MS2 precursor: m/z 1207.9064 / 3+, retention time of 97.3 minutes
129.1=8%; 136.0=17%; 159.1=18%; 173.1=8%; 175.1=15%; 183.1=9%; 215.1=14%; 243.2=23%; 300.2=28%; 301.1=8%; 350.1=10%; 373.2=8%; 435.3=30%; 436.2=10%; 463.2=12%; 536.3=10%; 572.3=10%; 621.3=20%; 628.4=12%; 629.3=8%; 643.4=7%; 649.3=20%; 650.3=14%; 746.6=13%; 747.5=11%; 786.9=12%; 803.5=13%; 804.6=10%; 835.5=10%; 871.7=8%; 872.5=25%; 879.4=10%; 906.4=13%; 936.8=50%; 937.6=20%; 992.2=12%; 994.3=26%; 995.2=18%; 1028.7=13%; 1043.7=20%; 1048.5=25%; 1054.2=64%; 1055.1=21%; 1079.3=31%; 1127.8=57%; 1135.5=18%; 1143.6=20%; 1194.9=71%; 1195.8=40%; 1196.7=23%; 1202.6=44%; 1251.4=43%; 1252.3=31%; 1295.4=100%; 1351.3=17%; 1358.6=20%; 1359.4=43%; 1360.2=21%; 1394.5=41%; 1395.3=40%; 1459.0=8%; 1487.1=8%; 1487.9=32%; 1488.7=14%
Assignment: LEGYWGEAQSLCQAVDEHLRETQAQYQALER [0.99]
Modifications: none; Elemental formula: C156H237N45O53S; Calculated mass: 3620.6954 Da; Mass error: +0.5 ppm; Intensity explained: 45%; Backbone bonds with an ion: 15 of 30; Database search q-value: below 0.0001; Source protein: Neurabin-2 (Ppp1r9b, Q6R891); Location: 723-753; Protein's organism: Mus musculus; Residues the ladder does not order: L1-E2, Q9-S10, C12-Q13, E17-H18, L19-E30
Assignments: 136.0 imm Y | 159.1 imm W | 175.1 y1 | 215.1 a2 | 243.2 b2 | 300.2 b3 | 435.3 a4 | 463.2 b4 | 621.3 a5 | 649.3 b5 | 803.5 y13^2 | 835.5 b7 | 906.4 b8 | 936.8 y15^2 | 992.2 y26^3 | 994.3 y16^2 | 1043.7 y17^2 | 1054.2 y27^3 | 1079.3 y18^2 | 1143.6 b20^2 or y19^2 | 1194.9 y20^2 | 1251.4 y21^2 | 1358.6 y23^2 or b24^2 | 1394.5 y24^2 | 1459.0 y25^2 | 1487.1 y26^2

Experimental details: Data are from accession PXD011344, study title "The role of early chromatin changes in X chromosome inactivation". This sample is of Mus musculus origin. Sample conditions: strain: TX1072 female embryonic stem cell line or derived clone; material: embryonic stem cell nuclear extract; extract: anti-FLAG immunoprecipitation, on-bead digest. Digested with trypsin. Which instrument and fragmentation? Orbitrap Fusion and HCD. The fragment scans are low resolution (about ±0.5 m/z).